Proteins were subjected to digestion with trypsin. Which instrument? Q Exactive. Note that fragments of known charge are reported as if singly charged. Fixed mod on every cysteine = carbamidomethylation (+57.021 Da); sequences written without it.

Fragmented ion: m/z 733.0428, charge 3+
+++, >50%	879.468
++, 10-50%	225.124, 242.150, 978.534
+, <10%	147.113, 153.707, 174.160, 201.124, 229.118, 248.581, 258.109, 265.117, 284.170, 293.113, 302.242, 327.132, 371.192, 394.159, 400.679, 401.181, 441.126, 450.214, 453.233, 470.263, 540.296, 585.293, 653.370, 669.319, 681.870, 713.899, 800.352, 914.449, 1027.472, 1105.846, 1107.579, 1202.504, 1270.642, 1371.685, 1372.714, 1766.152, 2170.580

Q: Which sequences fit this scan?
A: LQEVIDQTYEVPELQQHK
Confidence: 0.99

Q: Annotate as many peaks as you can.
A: 147.113 -> y1 | 284.170 -> y2 | 653.370 -> y5 | 879.468 -> y7 | 978.534 -> y8 | 1107.579 -> y9 | 1270.642 -> y10 | 1371.685 -> y11 | 242.150 -> b2 | 371.192 -> b3 | 470.263 -> b4 | 225.124 -> b2-NH3 | 453.233 -> b4-NH3 | 201.124 -> EV-CO internal | 229.118 -> EV internal | 258.109 -> QE internal | 265.117 -> TY internal | 293.113 -> YE internal | 394.159 -> TYE internal

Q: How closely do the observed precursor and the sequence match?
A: Theoretical m/z = 733.0427, thus error = +0.1 ppm.

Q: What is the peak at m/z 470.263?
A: The peak at m/z 470.263 belongs to b4, i.e. the first 4 residues (LQEV), charge 1+.

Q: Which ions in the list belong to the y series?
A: y1, y2, y5, y7, y8, y9, y10 and y11.